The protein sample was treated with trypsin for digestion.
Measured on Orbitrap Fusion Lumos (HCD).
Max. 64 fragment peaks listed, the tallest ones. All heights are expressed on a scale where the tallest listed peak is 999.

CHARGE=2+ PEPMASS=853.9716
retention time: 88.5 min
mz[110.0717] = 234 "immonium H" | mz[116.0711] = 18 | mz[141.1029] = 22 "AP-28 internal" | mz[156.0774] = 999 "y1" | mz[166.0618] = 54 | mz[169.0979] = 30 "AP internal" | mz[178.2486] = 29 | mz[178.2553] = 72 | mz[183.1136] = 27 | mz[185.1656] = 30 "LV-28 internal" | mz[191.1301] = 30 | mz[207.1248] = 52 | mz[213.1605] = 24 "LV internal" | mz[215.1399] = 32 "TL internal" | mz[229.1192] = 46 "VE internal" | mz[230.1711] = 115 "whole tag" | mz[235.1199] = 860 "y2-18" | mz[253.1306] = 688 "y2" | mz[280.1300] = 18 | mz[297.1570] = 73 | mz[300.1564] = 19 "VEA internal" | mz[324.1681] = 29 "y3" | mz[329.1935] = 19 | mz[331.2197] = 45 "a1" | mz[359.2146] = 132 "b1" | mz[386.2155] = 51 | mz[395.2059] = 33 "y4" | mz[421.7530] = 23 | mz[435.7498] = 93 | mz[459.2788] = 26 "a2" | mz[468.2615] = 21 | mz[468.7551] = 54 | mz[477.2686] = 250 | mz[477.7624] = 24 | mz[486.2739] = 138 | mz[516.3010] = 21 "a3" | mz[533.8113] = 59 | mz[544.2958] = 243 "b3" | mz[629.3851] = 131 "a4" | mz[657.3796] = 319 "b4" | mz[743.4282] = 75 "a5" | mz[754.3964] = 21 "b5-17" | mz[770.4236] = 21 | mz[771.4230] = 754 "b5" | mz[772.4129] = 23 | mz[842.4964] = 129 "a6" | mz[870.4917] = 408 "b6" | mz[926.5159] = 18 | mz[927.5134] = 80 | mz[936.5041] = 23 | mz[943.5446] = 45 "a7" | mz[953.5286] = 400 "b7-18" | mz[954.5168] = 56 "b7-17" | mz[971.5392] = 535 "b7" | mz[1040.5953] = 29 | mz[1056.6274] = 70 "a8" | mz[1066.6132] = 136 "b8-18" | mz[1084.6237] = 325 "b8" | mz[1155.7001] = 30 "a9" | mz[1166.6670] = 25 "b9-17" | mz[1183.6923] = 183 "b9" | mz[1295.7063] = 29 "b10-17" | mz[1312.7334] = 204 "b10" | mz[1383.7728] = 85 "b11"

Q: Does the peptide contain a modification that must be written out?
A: Yes. Modification list: a TMT 6/10/11-plex tag on the N-terminus.

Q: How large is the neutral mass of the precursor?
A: The calculation (m/z − 1.00728) × 2 returns 1705.929 Da.

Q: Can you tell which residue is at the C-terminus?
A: Histidine, symbol H.

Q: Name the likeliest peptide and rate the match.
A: [TMT6plex]-EQGLNVTLVEAAPH (near certain, 99%)